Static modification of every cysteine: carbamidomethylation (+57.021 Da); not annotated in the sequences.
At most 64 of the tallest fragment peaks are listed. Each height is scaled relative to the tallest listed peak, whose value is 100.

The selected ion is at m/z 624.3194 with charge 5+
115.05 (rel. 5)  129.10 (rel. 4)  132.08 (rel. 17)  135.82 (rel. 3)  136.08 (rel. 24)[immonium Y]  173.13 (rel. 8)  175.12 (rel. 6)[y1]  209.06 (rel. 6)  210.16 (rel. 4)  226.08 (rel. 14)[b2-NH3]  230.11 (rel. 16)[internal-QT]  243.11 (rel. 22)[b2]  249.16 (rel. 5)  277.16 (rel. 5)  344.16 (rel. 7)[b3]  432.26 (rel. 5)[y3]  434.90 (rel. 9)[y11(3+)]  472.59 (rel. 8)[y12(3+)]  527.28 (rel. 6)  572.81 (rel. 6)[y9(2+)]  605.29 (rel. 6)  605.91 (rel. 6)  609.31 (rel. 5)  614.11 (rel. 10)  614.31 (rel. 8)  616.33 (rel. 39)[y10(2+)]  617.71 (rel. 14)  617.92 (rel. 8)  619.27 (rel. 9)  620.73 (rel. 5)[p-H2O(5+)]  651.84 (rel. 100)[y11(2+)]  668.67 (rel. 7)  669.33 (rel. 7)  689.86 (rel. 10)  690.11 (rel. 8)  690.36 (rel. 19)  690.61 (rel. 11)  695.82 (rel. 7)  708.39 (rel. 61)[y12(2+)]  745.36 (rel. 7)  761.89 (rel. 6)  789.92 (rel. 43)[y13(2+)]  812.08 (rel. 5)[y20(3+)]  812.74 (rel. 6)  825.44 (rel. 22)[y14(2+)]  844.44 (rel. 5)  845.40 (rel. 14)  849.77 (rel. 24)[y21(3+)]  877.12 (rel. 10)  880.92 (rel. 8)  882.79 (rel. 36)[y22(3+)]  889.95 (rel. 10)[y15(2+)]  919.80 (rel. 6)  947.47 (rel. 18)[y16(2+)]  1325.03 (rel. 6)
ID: NQTQVLRQQQDEAYLASLRADQEKER (0.99)
Mods: none | Theoretical neutral mass: 3116.5599 Da | Intensity explained: 64% | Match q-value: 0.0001 | Protein: FAS-associated factor 2 (FAF2, Q96CS3) | Protein positions: 284-309 | Protein's organism: Homo sapiens

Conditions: Organism(s): Homo sapiens. The study asks whether N-terminal cysteine proteins are acetylated by NatA or oxidised by the oxygen-sensing enzyme ADO. Here, FLAG-tagged JunB was immunoprecipitated from ADO knockout HAP1 cells treated with control siRNA or siRNA against NAA10 or NAA20, with two biological replicates each. The JunB N-terminal acetylation status was then determined by LC-MS/MS. Sample conditions: strain: HAP1; material: cells; genotype: ADO knockout, transfected with JUNB-FLAG plasmid; health: chronic myelogenous leukemia derived cell line; treatment: non-targeting control siRNA; dose: 25 nM siRNA; medium: IMDM; extract: JUNB-FLAG immunoprecipitation (Flag-Trap), Arg-C digest. The fragmentation method was HCD, and the measurements were made on Orbitrap Eclipse.